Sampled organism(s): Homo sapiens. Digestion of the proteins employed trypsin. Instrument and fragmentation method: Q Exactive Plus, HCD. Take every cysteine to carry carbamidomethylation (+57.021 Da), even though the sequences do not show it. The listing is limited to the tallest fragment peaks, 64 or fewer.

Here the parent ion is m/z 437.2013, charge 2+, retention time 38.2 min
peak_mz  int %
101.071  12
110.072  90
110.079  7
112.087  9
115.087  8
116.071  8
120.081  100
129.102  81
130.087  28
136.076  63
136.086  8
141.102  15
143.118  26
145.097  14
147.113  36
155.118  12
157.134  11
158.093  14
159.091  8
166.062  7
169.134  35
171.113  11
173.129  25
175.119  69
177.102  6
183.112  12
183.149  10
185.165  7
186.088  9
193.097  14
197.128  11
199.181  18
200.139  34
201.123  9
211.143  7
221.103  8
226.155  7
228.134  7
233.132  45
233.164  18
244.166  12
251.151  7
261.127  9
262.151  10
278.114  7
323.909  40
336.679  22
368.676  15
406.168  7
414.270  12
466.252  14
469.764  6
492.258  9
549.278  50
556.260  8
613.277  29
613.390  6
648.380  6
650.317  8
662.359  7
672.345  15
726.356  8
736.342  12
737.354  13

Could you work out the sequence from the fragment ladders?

The precursor ion at m/z 437.2013 carries charge 2+, so its neutral mass is 872.388 Da.

For the y series, read from the C-terminus and start from water plus a proton (19.018):
y1 175.119: +156.101 = R
y2 262.151: +87.032 = S
y4 556.260: +294.109 = a gap (could be F + M(+15.99), or M + Y, in either order)
y5 613.277: +57.017 = G
y6 726.356: +113.079 = L/I
Remainder from the last y ion to MH+: 147.04 = M(+15.99)

Combined: M(ox)LG<gap 294.109>SR. These steps give only the mass of each gap. Any L could be I.

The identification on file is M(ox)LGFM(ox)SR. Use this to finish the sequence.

294.109: FM(ox), 294.104 by calculation
Its calculated mass is 872.388 Da, and the precursor gives 872.388.

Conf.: 99%
Peak annotations:
* 112.087 = Imm-R-NH3
* 120.081 = Imm-F
* 158.093 = y_1-NH3
* 175.119 = y_1
* 197.128 = b_2-CH4SO
* 233.132 = a_2
* 261.127 = b_2
* 262.151 = y_2
* 492.258 = y_4-CH4SO
* 549.278 = y_5-CH4SO
* 556.260 = y_4
* 613.277 = y_5
* 662.359 = y_6-CH4SO
* 726.356 = y_6